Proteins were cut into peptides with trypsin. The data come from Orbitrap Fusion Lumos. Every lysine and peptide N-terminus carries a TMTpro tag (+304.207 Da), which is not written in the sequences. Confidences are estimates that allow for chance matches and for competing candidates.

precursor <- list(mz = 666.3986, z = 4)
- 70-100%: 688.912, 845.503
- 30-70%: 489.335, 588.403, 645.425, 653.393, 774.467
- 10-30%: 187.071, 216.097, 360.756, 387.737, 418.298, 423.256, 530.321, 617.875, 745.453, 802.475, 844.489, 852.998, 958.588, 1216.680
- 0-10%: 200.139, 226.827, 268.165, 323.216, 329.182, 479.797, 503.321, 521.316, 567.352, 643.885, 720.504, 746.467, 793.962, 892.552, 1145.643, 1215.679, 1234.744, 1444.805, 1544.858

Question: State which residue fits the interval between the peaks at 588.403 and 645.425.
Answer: The gap comes to 57.022. The residue that fits is glycine (G), residue mass 57.021.

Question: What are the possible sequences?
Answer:
  LAVGEALTNIAATQIGDIKR (confidence 99%)

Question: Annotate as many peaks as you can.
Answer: 187.07 internal GE | 216.10 internal TN | 329.18 internal LTN | 360.76 y(3)²⁺ | 418.30 b(1) | 489.34 b(2) | 503.32 y(6)²⁺ | 567.35 y(7)²⁺ | 588.40 b(3) | 617.88 y(8)²⁺ | 645.43 b(4) | 653.39 y(9)²⁺ | 688.91 y(10)²⁺ | 720.50 y(3) | 745.45 y(11)²⁺ | 774.47 b(5) | 793.96 y(12)-NH3²⁺ | 802.48 y(12)²⁺ | 844.49 y(13)-NH3²⁺ | 845.50 b(6) | 853.00 y(13)²⁺ | 892.55 y(5) | 958.59 b(7) | 1234.74 y(8)

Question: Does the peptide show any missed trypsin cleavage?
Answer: 1 left uncut: after K19.

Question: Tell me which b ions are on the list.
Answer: b1, b2, b3, b4, b5, b6 and b7.

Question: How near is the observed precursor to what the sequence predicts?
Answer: Calculated m/z 666.3991 implies an error of -0.8 ppm.